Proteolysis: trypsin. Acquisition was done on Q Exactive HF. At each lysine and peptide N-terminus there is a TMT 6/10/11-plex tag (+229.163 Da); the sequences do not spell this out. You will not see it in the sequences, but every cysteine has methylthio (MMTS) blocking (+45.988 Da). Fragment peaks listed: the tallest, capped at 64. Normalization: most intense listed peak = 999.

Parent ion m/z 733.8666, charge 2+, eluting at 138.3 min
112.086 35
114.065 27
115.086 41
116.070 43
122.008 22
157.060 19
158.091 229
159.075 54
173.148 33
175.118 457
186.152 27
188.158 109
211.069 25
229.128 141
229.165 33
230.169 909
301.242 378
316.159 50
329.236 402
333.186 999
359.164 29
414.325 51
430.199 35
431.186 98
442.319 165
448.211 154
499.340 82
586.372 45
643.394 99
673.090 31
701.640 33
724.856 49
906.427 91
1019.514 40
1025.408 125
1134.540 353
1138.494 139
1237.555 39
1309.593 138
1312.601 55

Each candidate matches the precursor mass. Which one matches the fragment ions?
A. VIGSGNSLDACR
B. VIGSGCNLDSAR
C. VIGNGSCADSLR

Choice B, VIGSGCNLDSAR.

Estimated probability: 99%
Peak assignments:
- 112.086: imm(R-NH3)
- 158.091: y1-NH3
- 159.075: int(SA)
- 175.118: y1
- 229.128: y2-NH3
- 230.169: whole tag
- 301.242: a1
- 316.159: y3-NH3
- 329.236: b1
- 333.186: y3
- 414.325: a2
- 430.199: y4-H2O
- 431.186: y4-NH3
- 442.319: b2
- 448.211: y4
- 499.340: b3
- 586.372: b4
- 643.394: b5
- 724.856: prec-H2O++
- 906.427: b7
- 1019.514: b8
- 1025.408: y10
- 1134.540: b9
- 1138.494: y11